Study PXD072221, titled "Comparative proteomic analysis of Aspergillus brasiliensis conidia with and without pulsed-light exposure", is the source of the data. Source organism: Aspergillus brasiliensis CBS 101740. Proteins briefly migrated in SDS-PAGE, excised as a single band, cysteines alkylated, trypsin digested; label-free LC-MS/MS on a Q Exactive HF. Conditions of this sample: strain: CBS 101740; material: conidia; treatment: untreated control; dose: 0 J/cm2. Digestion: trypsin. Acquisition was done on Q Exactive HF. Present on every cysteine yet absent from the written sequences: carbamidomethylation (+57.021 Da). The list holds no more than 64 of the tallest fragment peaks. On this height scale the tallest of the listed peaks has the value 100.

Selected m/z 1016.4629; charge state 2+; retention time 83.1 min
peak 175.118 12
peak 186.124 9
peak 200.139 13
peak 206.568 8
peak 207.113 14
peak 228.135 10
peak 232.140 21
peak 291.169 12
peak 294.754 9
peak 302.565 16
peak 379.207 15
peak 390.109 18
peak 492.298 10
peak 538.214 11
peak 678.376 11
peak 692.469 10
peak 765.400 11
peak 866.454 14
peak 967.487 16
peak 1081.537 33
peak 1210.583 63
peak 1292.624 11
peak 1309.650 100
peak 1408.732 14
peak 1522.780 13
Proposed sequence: AYDCNVVENTTSWLFGR
Match probability: 99%
Runners-up: -
Molecular formula: C89H130N24O29S
Calculated mass: 2030.9156 Da
Explained intensity: 79%
Bonds covered: 13 of 16
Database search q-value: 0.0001
Source protein: Peptidase M24 domain-containing protein (ASPBRDRAFT_210969, A0A1L9U6A5)
Order taken from the database: A1-C4
Fragment ions: 1309.650 (y11) | 1210.583 (y10) | 1081.537 (y9) | 232.140 (y2) | 390.109 (int. DCN) | 967.487 (y8) | 379.207 (y3) | 1408.732 (y12) | 207.113 (a2) | 866.454 (y7) | 1522.780 (y13) | 175.118 (y1) | 678.376 (y5) | 765.400 (y6) | 1292.624 (y11-NH3) | 492.298 (y4)